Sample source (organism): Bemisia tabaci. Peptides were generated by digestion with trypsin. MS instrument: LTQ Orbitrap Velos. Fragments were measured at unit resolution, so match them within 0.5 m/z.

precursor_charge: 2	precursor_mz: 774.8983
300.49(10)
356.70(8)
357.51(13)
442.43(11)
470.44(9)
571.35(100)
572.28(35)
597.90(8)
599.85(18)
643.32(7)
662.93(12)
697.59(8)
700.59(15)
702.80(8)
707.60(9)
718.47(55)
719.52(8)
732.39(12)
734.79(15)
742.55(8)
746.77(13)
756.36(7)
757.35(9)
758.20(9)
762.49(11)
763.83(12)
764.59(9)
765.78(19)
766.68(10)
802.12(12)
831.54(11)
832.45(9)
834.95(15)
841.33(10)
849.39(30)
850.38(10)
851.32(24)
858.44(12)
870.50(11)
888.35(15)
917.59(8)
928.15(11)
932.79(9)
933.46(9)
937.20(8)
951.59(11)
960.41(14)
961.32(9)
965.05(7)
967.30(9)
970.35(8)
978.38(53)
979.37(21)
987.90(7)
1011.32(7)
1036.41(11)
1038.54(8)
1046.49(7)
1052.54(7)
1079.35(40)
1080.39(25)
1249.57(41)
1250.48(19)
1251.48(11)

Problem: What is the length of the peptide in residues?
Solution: 13 residues long.

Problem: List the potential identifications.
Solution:
1. LWGLTEMFPEGLR	99%

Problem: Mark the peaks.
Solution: 571.35 (y5 or b5), 718.47 (y6), 978.38 (y8), 1249.57 (y11), 1079.35 (y9), 849.39 (y7), 1080.39 (y9 13C), 979.37 (y8 13C), 1250.48 (y11 13C), 765.78 (p-H2O++), 960.41 (b8-H2O or y8-H2O), 831.54 (b7), 850.38 (y7 13C), 470.44 (b4), 719.52 (y6 13C)

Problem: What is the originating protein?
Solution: Mitochondrial import receptor subunit TOM22 homolog (BEMITA_LOCUS2288, A0A9P0EZ10), residues 51 to 63.

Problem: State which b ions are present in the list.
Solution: b4 and b7.

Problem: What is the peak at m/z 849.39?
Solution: What appears at m/z 849.39 is y7, namely the last 7 residues (MFPEGLR), charge 1+.

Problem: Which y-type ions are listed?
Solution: y6, y7, y8, y9 and y11.